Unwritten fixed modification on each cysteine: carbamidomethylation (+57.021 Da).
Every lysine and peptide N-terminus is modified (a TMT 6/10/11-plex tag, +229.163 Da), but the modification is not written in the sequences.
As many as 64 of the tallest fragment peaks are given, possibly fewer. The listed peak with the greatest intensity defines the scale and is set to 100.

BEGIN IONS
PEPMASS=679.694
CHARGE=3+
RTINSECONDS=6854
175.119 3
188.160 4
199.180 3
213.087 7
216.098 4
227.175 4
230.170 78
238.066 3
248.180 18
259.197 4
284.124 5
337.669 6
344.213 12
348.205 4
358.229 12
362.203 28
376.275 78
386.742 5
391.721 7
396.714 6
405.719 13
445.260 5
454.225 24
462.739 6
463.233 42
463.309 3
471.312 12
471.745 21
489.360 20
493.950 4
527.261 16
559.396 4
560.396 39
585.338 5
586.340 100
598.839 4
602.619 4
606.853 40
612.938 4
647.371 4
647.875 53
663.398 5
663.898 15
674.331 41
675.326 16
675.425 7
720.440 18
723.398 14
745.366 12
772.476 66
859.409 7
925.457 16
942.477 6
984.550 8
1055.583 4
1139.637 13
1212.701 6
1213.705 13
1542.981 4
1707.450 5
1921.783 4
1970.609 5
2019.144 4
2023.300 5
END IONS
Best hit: GALDHSDQPDPDAIK - 99%
PTMs: only the fixed ones | Molecular formula: C82[13C]8H143N21[15N]2O30 | Intensity explained: 59% | Protein: CUGBP Elav-like family member 2 (CELF2, O95319) | Protein positions: 27-41 | Species: Homo sapiens | Order taken from the database: G1-A2, P9-D10
Identified fragments: 376.28 -> y1 +K | 489.36 -> y2 +I | 560.40 -> y3 +A | 675.43 -> y4 +D | 772.48 -> y5 +P | 386.74 -> y5++ | 984.55 -> y7 +PD | 358.23 -> b2 +GA | 471.31 -> b3 +L | 586.34 -> b4 +D | 723.40 -> b5 +H | 362.20 -> b5++ | 405.72 -> b6++ +S | 925.46 -> b7 +D | 463.23 -> b7++ | 527.26 -> b8++ +Q | 396.71 -> b6-H2O++ | 454.23 -> b7-H2O++ | 259.20 -> a1 | 213.09 -> internal PD | 284.12 -> internal PDA | 230.17 -> cleaved tag

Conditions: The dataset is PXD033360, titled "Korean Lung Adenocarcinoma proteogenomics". Biological source: Homo sapiens. Sample conditions: material: lung tissue; clinical group: never-smoker lung adenocarcinoma without EGFR or ALK alteration; extract: tryptic peptides, high-pH reversed-phase fraction, global proteome; fraction: 16. The proteins were cleaved with trypsin. The spectra come from Q Exactive, and fragmentation was by HCD.